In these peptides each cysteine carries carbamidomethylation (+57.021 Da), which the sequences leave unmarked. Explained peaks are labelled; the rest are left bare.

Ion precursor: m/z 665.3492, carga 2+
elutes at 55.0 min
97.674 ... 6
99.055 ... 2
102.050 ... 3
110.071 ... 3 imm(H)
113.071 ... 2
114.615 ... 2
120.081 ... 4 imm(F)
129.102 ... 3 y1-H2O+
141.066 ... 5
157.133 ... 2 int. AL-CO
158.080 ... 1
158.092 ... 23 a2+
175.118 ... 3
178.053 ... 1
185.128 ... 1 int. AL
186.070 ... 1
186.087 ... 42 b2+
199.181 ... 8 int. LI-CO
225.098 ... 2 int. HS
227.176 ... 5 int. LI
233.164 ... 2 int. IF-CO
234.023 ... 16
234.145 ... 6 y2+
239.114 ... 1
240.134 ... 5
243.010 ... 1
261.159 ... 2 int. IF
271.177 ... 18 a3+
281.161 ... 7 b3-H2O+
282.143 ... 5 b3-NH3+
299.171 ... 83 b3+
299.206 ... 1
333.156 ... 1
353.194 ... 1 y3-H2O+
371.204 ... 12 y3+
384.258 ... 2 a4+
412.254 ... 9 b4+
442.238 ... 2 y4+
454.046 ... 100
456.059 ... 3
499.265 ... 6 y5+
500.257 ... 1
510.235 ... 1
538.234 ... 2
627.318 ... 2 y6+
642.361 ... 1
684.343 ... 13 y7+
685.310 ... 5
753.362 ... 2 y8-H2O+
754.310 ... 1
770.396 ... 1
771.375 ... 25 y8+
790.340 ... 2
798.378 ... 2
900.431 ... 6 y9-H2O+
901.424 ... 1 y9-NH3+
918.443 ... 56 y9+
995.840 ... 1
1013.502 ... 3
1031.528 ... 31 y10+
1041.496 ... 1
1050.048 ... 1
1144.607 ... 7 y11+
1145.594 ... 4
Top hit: NALIFSGQGAHSK
Confidence in the match: almost certain
Other possibilities: none
PTMs: none | Calculated mass: 1328.6837 Da | Error: +0.1 ppm | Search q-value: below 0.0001 | Protein: [acyl-carrier-protein] S-malonyltransferase (LtaPh_3535100, A0A640KTC9)

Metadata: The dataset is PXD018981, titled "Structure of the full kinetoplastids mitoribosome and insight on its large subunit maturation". Species in the dataset: Leishmania tarentolae and Trypanosoma cruzi cruzi. The proteins were cleaved with trypsin. Mass spectrometer Q Exactive, fragmentation HCD.